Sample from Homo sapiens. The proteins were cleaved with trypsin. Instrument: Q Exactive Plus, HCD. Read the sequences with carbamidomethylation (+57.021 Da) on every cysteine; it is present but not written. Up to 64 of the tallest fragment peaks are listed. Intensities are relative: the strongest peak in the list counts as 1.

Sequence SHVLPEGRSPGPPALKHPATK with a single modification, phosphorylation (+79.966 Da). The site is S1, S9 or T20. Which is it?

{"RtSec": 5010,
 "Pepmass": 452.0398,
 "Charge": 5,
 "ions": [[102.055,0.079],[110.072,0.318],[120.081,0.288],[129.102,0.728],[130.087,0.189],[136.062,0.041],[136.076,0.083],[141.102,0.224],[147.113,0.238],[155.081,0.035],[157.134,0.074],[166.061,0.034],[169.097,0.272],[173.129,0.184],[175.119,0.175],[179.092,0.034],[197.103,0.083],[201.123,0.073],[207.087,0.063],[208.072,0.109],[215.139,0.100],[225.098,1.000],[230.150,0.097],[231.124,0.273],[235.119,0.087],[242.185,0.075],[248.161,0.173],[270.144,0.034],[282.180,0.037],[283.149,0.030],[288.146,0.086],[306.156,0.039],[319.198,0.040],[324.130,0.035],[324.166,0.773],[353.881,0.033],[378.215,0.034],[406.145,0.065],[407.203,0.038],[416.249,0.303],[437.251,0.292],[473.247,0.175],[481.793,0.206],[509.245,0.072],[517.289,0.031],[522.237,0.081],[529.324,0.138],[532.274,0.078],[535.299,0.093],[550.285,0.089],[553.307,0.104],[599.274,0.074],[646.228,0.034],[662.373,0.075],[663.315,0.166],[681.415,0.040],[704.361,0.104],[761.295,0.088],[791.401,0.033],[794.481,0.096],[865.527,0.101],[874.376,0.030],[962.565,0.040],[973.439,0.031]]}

S9 is the modified position, so the peptide reads SHVLPEGRS[Phospho]PGPPALKHPATK. The observation of b2 at 225.098, b3 at 324.166 and b4 at 437.251 is consistent with S9 and inconsistent with S1. Compatible with y2 at 248.161, y4 at 416.249 and y9^2 at 481.793: S9. Not compatible: T20.

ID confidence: 0.99
Fragment assignments: 102.055 -> E immonium, 110.072 -> H immonium, 129.102 -> y1-H2O, 130.087 -> y1-NH3, 141.102 -> int PA-CO, 147.113 -> y1, 155.081 -> int PG, 169.097 -> int PA, 197.103 -> a2, 207.087 -> b2-H2O, 225.098 -> b2, 230.150 -> y2-H2O, 235.119 -> int HP, 242.185 -> int LK, 248.161 -> y2, 270.144 -> int PAT, 282.180 -> int PAL, 306.156 -> b3-H2O, 319.198 -> y3, 324.166 -> b3, 353.881 -> y10^3, 407.203 -> int HPAT, 416.249 -> y4, 437.251 -> b4, 473.247 -> b9-H3PO4^2, 481.793 -> y9^2, 522.237 -> b9^2, 535.299 -> y5-H2O, 550.285 -> b11-H3PO4^2, 553.307 -> y5, 599.274 -> b11^2, 794.481 -> y7, 865.527 -> y8